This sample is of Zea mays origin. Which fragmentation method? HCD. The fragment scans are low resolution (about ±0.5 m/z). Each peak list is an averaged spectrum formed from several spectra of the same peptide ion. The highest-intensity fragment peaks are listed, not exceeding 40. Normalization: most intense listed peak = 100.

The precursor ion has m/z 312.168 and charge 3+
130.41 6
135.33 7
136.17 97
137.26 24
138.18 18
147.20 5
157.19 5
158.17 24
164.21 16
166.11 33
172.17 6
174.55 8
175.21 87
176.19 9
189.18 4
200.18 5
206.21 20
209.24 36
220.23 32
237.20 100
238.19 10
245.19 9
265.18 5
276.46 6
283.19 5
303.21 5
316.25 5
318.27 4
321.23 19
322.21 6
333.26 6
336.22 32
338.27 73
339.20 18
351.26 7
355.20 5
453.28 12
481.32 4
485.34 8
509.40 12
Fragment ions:
m/z 175.21: y1 +R
m/z 338.27: y2 +Y
m/z 485.34: y3 +F
m/z 237.20: b2 +VH
m/z 336.22: b3 +V
m/z 157.19: y1-H2O
m/z 158.17: y1-NH3
m/z 321.23: y2-NH3
m/z 318.27: b3-H2O
m/z 209.24: a2
m/z 136.17: immonium Y
Candidates, best first:
  VHVNFYR (prob. 98%)
Molecular formula: C44H63N13O10
Residues whose order the peaks leave open: V1-H2